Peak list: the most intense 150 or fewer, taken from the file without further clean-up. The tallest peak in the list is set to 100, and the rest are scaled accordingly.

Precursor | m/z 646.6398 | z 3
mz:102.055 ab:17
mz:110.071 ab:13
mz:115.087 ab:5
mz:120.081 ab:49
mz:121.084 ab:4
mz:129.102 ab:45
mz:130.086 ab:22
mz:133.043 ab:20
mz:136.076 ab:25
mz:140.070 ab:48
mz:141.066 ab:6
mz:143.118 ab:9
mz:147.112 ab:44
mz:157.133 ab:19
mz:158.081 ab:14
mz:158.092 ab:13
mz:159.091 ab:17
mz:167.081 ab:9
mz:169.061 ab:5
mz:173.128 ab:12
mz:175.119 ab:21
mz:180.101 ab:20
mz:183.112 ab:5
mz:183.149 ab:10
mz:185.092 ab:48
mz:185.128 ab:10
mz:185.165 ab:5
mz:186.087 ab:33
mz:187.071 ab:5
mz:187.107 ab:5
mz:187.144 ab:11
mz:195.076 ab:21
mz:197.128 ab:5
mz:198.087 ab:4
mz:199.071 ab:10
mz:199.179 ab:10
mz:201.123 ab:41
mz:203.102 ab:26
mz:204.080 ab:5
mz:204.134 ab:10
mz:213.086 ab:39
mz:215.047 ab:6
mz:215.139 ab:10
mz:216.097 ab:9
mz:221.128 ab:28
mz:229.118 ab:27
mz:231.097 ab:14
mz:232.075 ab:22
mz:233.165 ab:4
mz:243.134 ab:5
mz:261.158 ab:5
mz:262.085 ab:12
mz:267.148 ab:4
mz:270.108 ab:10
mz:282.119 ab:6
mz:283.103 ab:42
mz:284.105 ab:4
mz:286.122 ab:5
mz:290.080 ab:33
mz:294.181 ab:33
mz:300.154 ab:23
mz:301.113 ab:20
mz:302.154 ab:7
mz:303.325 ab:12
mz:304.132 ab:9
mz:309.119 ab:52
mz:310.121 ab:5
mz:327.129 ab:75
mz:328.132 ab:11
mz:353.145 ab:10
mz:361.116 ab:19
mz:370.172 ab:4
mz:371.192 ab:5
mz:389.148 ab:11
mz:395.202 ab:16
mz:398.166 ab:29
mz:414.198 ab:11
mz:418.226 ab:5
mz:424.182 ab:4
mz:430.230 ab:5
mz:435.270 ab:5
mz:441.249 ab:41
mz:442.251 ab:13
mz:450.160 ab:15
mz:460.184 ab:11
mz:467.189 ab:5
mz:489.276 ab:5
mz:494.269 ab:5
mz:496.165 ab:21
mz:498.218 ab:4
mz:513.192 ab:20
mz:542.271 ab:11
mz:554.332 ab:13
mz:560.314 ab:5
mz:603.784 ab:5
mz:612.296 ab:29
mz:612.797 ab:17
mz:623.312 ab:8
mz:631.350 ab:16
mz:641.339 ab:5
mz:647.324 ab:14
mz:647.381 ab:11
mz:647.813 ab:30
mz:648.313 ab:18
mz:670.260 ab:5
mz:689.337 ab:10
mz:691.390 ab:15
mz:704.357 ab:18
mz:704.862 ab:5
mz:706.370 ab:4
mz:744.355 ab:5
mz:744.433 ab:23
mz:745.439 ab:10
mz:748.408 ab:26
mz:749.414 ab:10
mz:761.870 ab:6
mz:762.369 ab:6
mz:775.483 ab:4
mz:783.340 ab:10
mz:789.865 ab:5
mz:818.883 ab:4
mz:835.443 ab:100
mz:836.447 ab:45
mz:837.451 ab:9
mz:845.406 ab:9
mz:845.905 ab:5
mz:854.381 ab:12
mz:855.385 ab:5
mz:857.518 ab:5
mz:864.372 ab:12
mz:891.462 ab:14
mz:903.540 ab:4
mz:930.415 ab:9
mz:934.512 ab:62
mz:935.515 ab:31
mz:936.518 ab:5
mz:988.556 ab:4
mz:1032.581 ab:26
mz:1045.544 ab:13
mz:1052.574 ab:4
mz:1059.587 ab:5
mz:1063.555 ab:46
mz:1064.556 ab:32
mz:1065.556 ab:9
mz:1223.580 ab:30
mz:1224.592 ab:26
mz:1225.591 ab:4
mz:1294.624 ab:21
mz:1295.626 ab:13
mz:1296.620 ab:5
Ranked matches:
#1 ETNADLAC[Carbamidomethyl]EVSGHIFFK | 99%
Modifications: carbamidomethylation on C8 | Molecular formula: C85H128N22O28S | Precursor error: -0.7 ppm | Explained intensity: 64% | Backbone bonds with an ion: 14 of 16 | Precursor neutral mass: 1936.898 Da | Residues the ladder does not order: E1-T2, N3-A4
Marked peaks: 147.112 = y(1) +K | 294.181 = y(2) +F | 441.249 = y(3) +F | 221.128 = y(3)++ | 554.332 = y(4) +I | 691.390 = y(5) +H | 748.408 = y(6) +G | 835.443 = y(7) +S | 418.226 = y(7)++ | 934.512 = y(8) +V | 1063.555 = y(9) +E | 1223.580 = y(10) +C[Carbamidomethyl] | 612.296 = y(10)++ | 1294.624 = y(11) +A | 704.357 = y(12)++ +L | 761.870 = y(13)++ +D | 231.097 = b(2) +ET | 129.102 = y(1)-H2O | 130.086 = y(1)-NH3 | 1045.544 = y(9)-H2O | 603.784 = y(10)-NH3++ | 845.406 = y(15)-H2O++ | 213.086 = b(2)-H2O | 327.129 = b(3)-H2O | 398.166 = b(4)-H2O | 513.192 = b(5)-H2O | 102.055 = a(1) | 203.102 = a(2) | 157.133 = internal LA-CO | 158.092 = internal NA-CO | 185.128 = internal LA | 186.087 = internal NA | 187.071 = internal AD | 187.107 = internal VS | 198.087 = internal TN-H2O | 201.123 = internal DL-CO | 204.080 = internal AC[Carbamidomethyl]-CO | 216.097 = internal TN | 229.118 = internal DL | 232.075 = internal AC[Carbamidomethyl] | 233.165 = internal IF-CO | 261.158 = internal IF | 262.085 = internal C[Carbamidomethyl]E-CO | 282.119 = internal SGH | 290.080 = internal C[Carbamidomethyl]E | 300.154 = internal ADL | 301.113 = internal NAD | 361.116 = internal AC[Carbamidomethyl]E | 371.192 = internal ADLA | 389.148 = internal C[Carbamidomethyl]EV | 395.202 = internal SGHI | 414.198 = internal NADL | 460.184 = internal DLAC[Carbamidomethyl] | 110.071 = Imm-H | 120.081 = Imm-F | 133.043 = Imm-C(cam) | 121.084 = Imm-F isotope | 328.132 = b(3)-H2O isotope | 442.251 = y(3) isotope | 612.797 = y(10)++ isotope | 704.862 = y(12)++ isotope | 749.414 = y(6) isotope | 762.369 = y(13)++ isotope | 836.447 = y(7) isotope | 837.451 = y(7) 2nd isotope | 845.905 = y(15)-H2O++ isotope | 935.515 = y(8) isotope | 936.518 = y(8) 2nd isotope | 1064.556 = y(9) isotope | 1065.556 = y(9) 2nd isotope | 1224.592 = y(10) isotope | 1225.591 = y(10) 2nd isotope | 1295.626 = y(11) isotope | 1296.620 = y(11) 2nd isotope

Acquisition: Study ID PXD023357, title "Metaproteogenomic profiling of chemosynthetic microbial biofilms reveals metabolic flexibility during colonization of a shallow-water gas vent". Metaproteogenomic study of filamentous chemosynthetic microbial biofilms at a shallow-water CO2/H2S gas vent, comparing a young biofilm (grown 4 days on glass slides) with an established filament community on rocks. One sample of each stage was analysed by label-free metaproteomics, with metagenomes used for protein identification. Sample conditions: organism: microbial mat metagenome (Epsilon- and Gammaproteobacteria); material: filamentous microbial biofilm; setting: shallow-water marine gas vent, about 3 m depth; extract: total protein, Laemmli buffer and urea, in-gel trypsin digest; method: label-free nanoLC-MS/MS, C18, Q Exactive HF, data-dependent acquisition. Protease used: trypsin.